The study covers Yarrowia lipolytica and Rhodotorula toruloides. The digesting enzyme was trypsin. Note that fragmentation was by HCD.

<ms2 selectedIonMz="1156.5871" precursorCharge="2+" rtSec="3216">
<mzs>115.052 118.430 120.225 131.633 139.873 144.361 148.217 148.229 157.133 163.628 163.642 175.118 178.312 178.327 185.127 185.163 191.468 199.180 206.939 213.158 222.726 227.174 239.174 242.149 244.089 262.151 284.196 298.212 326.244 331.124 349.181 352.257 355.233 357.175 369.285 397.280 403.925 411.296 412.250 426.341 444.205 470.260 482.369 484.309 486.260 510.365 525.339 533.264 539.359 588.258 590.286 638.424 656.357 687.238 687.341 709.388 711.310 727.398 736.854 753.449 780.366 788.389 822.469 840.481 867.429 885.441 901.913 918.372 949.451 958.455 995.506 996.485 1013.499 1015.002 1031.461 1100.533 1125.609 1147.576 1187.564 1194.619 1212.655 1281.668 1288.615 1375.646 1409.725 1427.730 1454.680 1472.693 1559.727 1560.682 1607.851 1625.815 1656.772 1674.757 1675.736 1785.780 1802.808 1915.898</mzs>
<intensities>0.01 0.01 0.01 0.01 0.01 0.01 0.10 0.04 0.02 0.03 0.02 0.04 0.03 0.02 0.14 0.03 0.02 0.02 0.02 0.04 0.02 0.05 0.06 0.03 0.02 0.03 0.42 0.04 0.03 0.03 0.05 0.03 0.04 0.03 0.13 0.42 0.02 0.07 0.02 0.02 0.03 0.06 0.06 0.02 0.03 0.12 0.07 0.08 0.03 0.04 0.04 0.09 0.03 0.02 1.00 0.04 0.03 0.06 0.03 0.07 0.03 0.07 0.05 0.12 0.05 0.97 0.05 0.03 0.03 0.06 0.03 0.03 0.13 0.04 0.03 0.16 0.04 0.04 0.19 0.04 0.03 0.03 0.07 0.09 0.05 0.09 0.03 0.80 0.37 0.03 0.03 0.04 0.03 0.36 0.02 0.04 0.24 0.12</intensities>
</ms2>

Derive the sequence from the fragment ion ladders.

Precursor m/z 1156.5871 at 2+ works out to 2311.160 Da neutral mass.

y ions, from the C-terminus, starting at water plus a proton (19.018):
y1 175.118: +156.100 = R
y2 262.151: +87.033 = S
y3 349.181: +87.030 = S
y5 533.264: +184.083 = perhaps P + S (order unknown)
y6 590.286: +57.022 = G
y7 687.341: +97.055 = P
y8 788.389: +101.048 = T
y9 885.441: +97.052 = P
y10 1013.499: +128.058 = Q
y11 1100.533: +87.034 = S
y12 1187.564: +87.031 = S
y13 1288.615: +101.051 = T
y14 1375.646: +87.031 = S
y15 1472.693: +97.047 = P
y16 1559.727: +87.034 = S
y17 1674.757: +115.030 = D
y18 1802.808: +128.051 = Q
y19 1915.898: +113.090 = L/I
Between the last y ion and the whole peptide (MH+): 396.27 = a gap, not read here

With a proton (1.007) as the starting point, the b ladder from the N-terminus reads:
b2 185.127: +184.120 = perhaps A + L/I (order unknown)
b3 284.196: +99.069 = V
b4 397.280: +113.084 = L/I
b5 510.365: +113.085 = L/I
b6 638.424: +128.059 = Q
b7 753.449: +115.025 = D
b8 840.481: +87.032 = S
b ion 1125.609: +285.128 = perhaps E + R, or V + W (order unknown)
b ion 1212.655: +87.046 = S
b ion 1427.730: +215.075 = perhaps N + T, or Q + S (order unknown)
b ion 1625.815: +198.085 = perhaps P + T (order unknown)

From these steps alone: [184.120]VLLQDSPSTSSQPTPG[184.083]SSR. Leu and Ile weigh the same, so both are written L.

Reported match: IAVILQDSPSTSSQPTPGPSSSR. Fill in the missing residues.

184.120 = IA (calculated 184.121)
184.083 = PS (calculated 184.085)
Calculated mass 2311.166 Da; observed 2311.160 Da.

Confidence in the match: 99%
Peak identities: {"157.13": "a2", "175.12": "y1", "185.13": "b2", "185.16": "internal VI-CO", "199.18": "internal IL-CO", "213.16": "internal VI", "227.17": "internal IL", "242.15": "internal LQ", "262.15": "y2", "284.20": "b3", "326.24": "internal VIL", "331.12": "internal QDS", "349.18": "y3", "355.23": "internal ILQ", "357.18": "internal LQD", "369.29": "a4", "397.28": "b4", "444.21": "internal LQDS", "470.26": "internal ILQD", "482.37": "a5", "510.37": "b5", "533.26": "y5", "588.26": "internal PSTSSQ", "590.29": "y6", "638.42": "b6", "687.34": "y7", "736.85": "y15²⁺", "753.45": "b7", "780.37": "y16²⁺", "788.39": "y8", "822.47": "b8-H2O", "840.48": "b8", "867.43": "y9-H2O", "885.44": "y9", "901.91": "y18²⁺", "949.45": "y19-H2O²⁺", "958.46": "y19²⁺", "996.49": "y10-NH3", "1013.50": "y10", "1015.00": "y20²⁺", "1100.53": "y11", "1125.61": "b11", "1147.58": "parent-H2O²⁺", "1187.56": "y12", "1194.62": "b12-H2O", "1212.66": "b12", "1281.67": "b13-H2O", "1288.62": "y13", "1375.65": "y14", "1409.73": "b14-H2O", "1427.73": "b14", "1454.68": "y15-H2O", "1472.69": "y15", "1559.73": "y16", "1625.82": "b16", "1674.76": "y17", "1785.78": "y18-NH3", "1802.81": "y18", "1915.90": "y19"}